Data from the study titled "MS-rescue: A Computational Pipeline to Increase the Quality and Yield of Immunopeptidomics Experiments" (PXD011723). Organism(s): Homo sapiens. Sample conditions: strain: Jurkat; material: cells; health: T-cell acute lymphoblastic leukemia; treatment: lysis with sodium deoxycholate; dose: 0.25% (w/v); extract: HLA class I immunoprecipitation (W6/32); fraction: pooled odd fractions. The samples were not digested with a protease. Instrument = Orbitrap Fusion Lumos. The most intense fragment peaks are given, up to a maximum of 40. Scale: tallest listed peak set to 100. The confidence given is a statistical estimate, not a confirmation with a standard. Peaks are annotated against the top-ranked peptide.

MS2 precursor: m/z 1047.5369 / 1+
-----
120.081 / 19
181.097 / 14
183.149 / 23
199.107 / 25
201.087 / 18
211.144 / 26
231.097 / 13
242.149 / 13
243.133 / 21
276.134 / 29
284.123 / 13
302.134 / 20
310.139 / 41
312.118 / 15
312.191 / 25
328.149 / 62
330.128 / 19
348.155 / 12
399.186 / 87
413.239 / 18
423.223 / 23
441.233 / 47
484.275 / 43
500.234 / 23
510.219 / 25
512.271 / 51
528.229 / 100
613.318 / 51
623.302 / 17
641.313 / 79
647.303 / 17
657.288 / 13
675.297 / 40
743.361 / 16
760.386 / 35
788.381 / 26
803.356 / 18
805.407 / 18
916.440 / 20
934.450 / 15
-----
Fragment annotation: imm F 120.081; a2+ 183.149; b2+ 211.144; y2-H2O+ 242.149; int(TEA-H2O) 284.123; int(TEA) 302.134; int(PTE-H2O) 310.139; int(EAE-H2O) 312.118; b3+ 312.191; int(PTE) 328.149; int(EAE) 330.128; int(AEF) 348.155; int(PTEA) 399.186; a4+ 413.239; b4-H2O+ 423.223; b4+ 441.233; a5+ 484.275; b5+ 512.271; int(PTEAE) 528.229; a6+ 613.318; b6-H2O+ 623.302; b6+ 641.313; int(PTEAEF) 675.297; a7+ 760.386; b7+ 788.381; b8+ 916.440; y8+ 934.450
Interpretation: LPTEAEFQL
Confidence in the match: 0.99
Molecular formula: C48H74N10O16; Monoisotopic mass: 1046.5284 Da; Precursor mass error: +1.1 ppm; Source protein: Terminal nucleotidyltransferase 5C (TENT5C, Q5VWP2); Position in protein: 99-107; Organism: Homo sapiens; Observed mass: 1046.530 Da; Order not fixed by the main ion series: none